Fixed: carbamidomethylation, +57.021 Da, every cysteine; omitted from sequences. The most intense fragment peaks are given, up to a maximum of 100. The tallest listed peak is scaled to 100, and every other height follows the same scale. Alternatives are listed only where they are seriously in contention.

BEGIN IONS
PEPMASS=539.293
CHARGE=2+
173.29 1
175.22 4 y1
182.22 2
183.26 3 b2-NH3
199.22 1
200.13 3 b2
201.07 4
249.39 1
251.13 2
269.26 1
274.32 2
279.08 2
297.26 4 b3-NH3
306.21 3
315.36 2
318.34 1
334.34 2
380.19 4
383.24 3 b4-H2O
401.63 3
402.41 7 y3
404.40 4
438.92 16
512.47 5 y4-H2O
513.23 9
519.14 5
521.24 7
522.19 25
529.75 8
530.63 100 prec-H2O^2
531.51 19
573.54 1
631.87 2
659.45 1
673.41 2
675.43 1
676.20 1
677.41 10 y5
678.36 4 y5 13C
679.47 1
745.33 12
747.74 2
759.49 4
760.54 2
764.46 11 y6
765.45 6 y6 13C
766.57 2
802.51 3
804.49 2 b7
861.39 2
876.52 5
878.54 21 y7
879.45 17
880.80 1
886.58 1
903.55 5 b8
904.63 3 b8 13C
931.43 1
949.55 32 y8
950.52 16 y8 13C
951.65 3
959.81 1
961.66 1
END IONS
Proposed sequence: KANSFQQVR, 99%
Matched intensity: 56% | Bond coverage: 7 of 8 | Protein match: High affinity immunoglobulin gamma Fc receptor I (Fcgr1, P26151) | Position in protein: 344-352 | Residues whose order the peaks leave open: F5-Q6

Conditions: Sample: Mus musculus. Sample details: material: bone marrow-derived macrophages; extract: antibody immunoprecipitate, in-gel trypsin/LysC digest. The proteins had been digested by trypsin. Spectra were acquired on Q Exactive. Fragments were measured at unit resolution, so match them within 0.5 m/z.